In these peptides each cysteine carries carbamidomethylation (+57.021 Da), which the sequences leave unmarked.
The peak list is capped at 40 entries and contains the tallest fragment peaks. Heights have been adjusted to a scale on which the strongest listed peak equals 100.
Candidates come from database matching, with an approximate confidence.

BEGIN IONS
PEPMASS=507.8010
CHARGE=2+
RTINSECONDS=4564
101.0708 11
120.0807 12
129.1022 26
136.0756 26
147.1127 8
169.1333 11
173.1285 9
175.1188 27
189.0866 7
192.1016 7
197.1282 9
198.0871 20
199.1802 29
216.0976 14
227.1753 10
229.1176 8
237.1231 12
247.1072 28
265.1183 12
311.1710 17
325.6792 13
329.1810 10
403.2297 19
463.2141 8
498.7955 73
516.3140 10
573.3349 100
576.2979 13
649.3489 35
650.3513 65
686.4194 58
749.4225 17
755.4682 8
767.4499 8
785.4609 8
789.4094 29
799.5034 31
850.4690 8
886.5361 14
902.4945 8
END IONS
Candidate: QSIIGILDR
Reliability: very high, 99%
PTMs: none
Molecular formula: C44H79N13O14
Monoisotopic mass: 1013.5869 Da
Error: +0.5 ppm
Share of listed intensity explained: 49%
Marked peaks: 573.3349 [y_5+] | 498.7955 [p-H2O++] | 686.4194 [y_6+] | 799.5034 [y_7+] | 175.1188 [y_1+] | 198.0871 [b_2-H2O+] | 403.2297 [y_3+] | 311.1710 [b_3-H2O+] | 886.5361 [y_8+] | 216.0976 [b_2+] | 101.0708 [a_1+] | 516.3140 [y_4+] | 329.1810 [b_3+] | 229.1176 [internal LD]
Probably mixed in: IINVLGSDGK (2+, m/z 508.29): 147.1127 [y_1+] | 227.1753 [b_2+] | 463.2141 [y_5+] | 576.2979 [y_6+] | 789.4094 [y_8+] | 902.4945 [y_9+]

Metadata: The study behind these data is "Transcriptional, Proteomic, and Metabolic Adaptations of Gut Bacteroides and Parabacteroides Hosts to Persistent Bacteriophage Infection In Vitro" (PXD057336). Digestion of the proteins employed trypsin. For these measurements the instrument was Orbitrap Exploris 480 and fragmentation was done by HCD.